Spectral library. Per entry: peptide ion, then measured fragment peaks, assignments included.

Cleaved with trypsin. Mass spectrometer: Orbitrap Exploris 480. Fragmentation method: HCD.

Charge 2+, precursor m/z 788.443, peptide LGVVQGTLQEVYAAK
* peak(101.07, 65) (imm. Q)
* peak(129.10, 120) (y1-H2O)
* peak(136.08, 151) (imm. Y)
* peak(147.11, 112) (y1)
* peak(171.11, 137) (b2)
* peak(171.15, 57)
* peak(187.14, 52)
* peak(218.15, 102) (y2)
* peak(225.16, 128)
* peak(228.13, 218) (internal VQ)
* peak(244.16, 66)
* peak(256.16, 64) (internal GVV)
* peak(270.18, 756) (b3)
* peak(289.19, 116) (y3)
* peak(341.26, 211) (a4)
* peak(369.25, 180) (b4)
* peak(381.22, 55)
* peak(384.22, 53) (internal GVVQ)
* peak(398.24, 85)
* peak(452.25, 224) (y4)
* peak(497.31, 86) (b5)
* peak(551.32, 92) (y5)
* peak(595.31, 73) (y11-H2O 2+)
* peak(604.32, 60) (y11 2+)
* peak(680.36, 118) (y6)
* peak(730.42, 100)
* peak(791.39, 61) (y7-NH3)
* peak(808.42, 186) (y7)
* peak(843.51, 53)
* peak(862.45, 83)
* peak(921.50, 172) (y8)
* peak(990.55, 52)
* peak(1022.55, 167) (y9)
* peak(1061.55, 74)
* peak(1075.58, 64)
* peak(1079.57, 1000) (y10)
* peak(1189.62, 100) (y11-H2O)
* peak(1190.60, 316) (y11-NH3)
* peak(1207.63, 609) (y11)
* peak(1306.70, 192) (y12)
Match probability: 99%

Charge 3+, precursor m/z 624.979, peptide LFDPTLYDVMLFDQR
* peak(104.05, 602) (imm. M)
* peak(120.08, 614) (imm. F)
* peak(129.10, 165)
* peak(136.08, 531) (imm. Y)
* peak(175.12, 162) (y1)
* peak(199.18, 93)
* peak(201.12, 130)
* peak(217.14, 196)
* peak(229.12, 148)
* peak(233.16, 313) (a2)
* peak(240.13, 91)
* peak(261.16, 132) (b2)
* peak(263.14, 314)
* peak(279.10, 121) (internal YD)
* peak(303.18, 800) (y2)
* peak(376.18, 109) (b3)
* peak(381.18, 193)
* peak(392.16, 201)
* peak(418.20, 262) (y3)
* peak(506.24, 163)
* peak(528.25, 87)
* peak(561.30, 864)
* peak(565.27, 1000) (y4)
* peak(574.29, 99) (b5)
* peak(590.28, 255) (internal PTLYD)
* peak(607.29, 110)
* peak(669.36, 99) (b6-H2O)
* peak(678.36, 773) (y5)
* peak(687.37, 366) (b6)
* peak(705.30, 90)
* peak(809.40, 742) (y6)
* peak(823.43, 92)
* peak(863.47, 117)
* peak(891.46, 170)
* peak(908.46, 262) (y7)
* peak(965.46, 376) (b8)
* peak(966.45, 110)
* peak(1023.48, 123) (y8)
* peak(1064.52, 210) (b9)
* peak(1186.55, 113) (y9)
Match probability: 99%